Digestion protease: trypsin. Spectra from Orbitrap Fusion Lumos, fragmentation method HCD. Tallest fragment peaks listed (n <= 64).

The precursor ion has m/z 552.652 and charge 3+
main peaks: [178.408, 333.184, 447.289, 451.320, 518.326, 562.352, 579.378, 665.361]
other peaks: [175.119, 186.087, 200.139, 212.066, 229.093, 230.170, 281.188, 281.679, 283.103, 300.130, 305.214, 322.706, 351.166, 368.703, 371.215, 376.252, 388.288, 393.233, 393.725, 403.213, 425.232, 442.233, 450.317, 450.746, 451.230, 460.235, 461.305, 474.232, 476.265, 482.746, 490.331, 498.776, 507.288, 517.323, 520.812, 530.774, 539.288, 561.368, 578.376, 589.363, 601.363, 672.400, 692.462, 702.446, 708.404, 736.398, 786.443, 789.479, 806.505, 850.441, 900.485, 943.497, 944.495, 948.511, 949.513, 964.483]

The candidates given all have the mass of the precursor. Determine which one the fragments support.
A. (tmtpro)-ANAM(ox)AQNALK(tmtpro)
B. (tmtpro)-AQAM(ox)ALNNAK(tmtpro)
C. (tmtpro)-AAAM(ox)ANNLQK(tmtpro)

(C)
The b and y ions that match come to 2 for A, 2 for B and 11 for C.

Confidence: 99%
Identified fragments: {"451.320": "y1", "579.378": "y2", "692.462": "y3", "806.505": "y4", "376.252": "b1", "447.289": "b2", "518.326": "b3", "665.361": "b4", "736.398": "b5", "850.441": "b6", "964.483": "b7", "561.368": "y2-H2O", "562.352": "y2-NH3", "281.679": "y2-NH3^2", "789.479": "y4-NH3", "601.363": "b4-CH4SO", "672.400": "b5-CH4SO", "786.443": "b6-CH4SO", "900.485": "b7-CH4SO", "490.331": "a3", "708.404": "a5", "186.087": "AN internal", "229.093": "NN internal", "300.130": "ANN internal", "305.214": "cleaved tag"}